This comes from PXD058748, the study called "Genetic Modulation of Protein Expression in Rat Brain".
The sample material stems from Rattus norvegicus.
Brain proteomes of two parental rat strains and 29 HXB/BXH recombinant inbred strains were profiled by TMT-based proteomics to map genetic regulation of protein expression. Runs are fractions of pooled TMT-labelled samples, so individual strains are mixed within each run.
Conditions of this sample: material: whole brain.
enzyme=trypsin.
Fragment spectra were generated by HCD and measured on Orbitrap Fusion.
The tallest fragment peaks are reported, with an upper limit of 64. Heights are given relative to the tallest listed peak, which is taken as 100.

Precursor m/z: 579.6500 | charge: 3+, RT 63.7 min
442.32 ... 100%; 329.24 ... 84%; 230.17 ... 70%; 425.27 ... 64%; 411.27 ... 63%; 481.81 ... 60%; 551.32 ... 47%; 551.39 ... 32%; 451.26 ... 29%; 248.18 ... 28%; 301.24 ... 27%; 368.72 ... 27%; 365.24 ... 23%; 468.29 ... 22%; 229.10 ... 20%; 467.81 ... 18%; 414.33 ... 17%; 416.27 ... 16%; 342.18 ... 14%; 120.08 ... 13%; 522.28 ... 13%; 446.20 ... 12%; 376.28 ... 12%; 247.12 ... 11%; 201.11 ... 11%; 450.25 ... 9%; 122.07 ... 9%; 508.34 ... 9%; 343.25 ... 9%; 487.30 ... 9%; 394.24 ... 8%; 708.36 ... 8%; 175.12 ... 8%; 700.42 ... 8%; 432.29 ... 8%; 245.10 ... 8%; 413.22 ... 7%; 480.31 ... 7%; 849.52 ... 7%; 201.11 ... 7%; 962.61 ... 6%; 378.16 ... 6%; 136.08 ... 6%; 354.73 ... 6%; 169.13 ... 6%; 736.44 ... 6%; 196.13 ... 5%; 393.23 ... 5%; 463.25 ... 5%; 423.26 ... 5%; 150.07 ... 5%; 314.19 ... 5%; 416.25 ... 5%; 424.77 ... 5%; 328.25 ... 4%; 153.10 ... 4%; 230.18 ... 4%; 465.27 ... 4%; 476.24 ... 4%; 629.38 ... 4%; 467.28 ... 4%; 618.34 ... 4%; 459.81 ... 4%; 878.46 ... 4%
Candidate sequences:
- [TMT6plex]-YEWIGQLMGAALR	90%
PTMs: a TMT 6/10/11-plex tag on the N-terminus | Formula: C77[13C]4H126N19[15N]O20S | Precursor mass error: -0.0 ppm | Intensity explained: 14% | Bond coverage: 7 of 12 | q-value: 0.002 | Neutral mass: 1735.928 Da | Order not shown by the fragments: I4-G5, Q6-L7, G9-L12
Explained peaks:
- y1, 175.12
- y5, 487.30
- y6, 618.34
- b1, 393.23
- b2, 522.28
- b3, 708.36
- b5, 878.46
- a1, 365.24
- Imm-Y, 136.08
- whole tag, 230.17